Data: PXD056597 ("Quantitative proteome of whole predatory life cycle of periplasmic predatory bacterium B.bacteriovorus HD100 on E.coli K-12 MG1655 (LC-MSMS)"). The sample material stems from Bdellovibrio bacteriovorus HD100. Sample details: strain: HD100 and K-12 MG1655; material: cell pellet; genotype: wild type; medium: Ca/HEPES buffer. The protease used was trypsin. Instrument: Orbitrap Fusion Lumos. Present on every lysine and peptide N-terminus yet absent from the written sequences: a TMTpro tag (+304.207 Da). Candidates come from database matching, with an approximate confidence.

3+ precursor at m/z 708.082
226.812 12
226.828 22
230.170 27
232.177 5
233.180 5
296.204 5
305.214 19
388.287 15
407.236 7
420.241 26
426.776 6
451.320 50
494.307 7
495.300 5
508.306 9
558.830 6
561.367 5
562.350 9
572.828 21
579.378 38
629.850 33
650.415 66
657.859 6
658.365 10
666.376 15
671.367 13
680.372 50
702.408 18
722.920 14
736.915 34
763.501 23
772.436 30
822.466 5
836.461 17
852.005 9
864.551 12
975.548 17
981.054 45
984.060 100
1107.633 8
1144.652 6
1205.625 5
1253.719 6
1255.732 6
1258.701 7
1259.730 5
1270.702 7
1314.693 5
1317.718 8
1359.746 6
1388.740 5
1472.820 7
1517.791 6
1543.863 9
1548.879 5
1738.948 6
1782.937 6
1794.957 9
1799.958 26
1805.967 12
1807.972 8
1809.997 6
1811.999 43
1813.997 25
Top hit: DKYENTLAQK
Confidence: 0.99
Mods: only the fixed ones
Formula: C76[13C]21H159N17[15N]6O28
Calculated mass: 2121.2252 Da
Backbone bonds with an ion: 9 of 9
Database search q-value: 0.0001
Protein's organism: Bdellovibrio bacteriovorus
Stretches of unproven order: none
Assignments:
y3	650.415
b6(2+)	680.372
y1	451.320
y2	579.378
b7(2+)	736.915
b5(2+)	629.850
b8(2+)	772.436
b1	420.241
y4	763.501
b4(2+)	572.828
intact tag	305.214
parent-NH3(3+)	702.408
b9(2+)	836.461
b6-H2O(2+)	671.367
y5	864.551
y9(2+)	852.005
y2-NH3	562.350
b3(2+)	508.306
b8	1543.863
y7	1107.633
b7	1472.820
y8	1270.702
b5	1258.701
b6	1359.746
b4	1144.652
b2(2+)	426.776
y2-H2O	561.367